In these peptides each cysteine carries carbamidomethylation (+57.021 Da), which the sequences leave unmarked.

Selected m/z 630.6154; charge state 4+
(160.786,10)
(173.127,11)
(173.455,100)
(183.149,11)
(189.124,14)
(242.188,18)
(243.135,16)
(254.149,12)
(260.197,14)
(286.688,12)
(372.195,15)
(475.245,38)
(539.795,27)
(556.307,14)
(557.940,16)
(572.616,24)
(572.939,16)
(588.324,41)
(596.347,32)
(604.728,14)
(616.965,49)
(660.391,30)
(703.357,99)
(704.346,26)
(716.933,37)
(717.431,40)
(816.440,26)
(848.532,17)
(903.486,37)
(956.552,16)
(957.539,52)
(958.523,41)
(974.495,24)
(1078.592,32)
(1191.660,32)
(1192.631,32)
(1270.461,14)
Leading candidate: LKPLKKPNAAEEIIASLDIWRN
Match confidence: 0.90
Elemental formula: C115H191N31O32
Monoisotopic mass: 2518.4271 Da
Precursor mass error: +2.1 ppm
Matched intensity: 37%
Bond coverage: 9 of 21
Protein: UDP-N-acetylglucosamine--N-acetylmuramyl-(pentapeptide) pyrophosphoryl-undecaprenol N-acetylglucosamine transferase (murG, Q8R5N5)
Residues the ladder does not order: L1-K2, P3-E12, W20-N22
Matched peaks: y5 = 703.357, y4 = 588.324, b13^2 13C = 717.431, y3 = 475.245, y7 = 903.486, b13^2 = 716.933, b12^2 = 660.391, y6 = 816.440, y8 = 974.495, b2 = 242.188

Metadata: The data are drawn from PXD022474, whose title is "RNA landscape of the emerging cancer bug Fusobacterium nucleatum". The material is from Fusobacterium nucleatum subsp. nucleatum ATCC 23726. Recorded for this sample: strain: ATCC 23726. Digestion enzyme: trypsin. The instrument in this experiment was Orbitrap Fusion; ions were fragmented by HCD.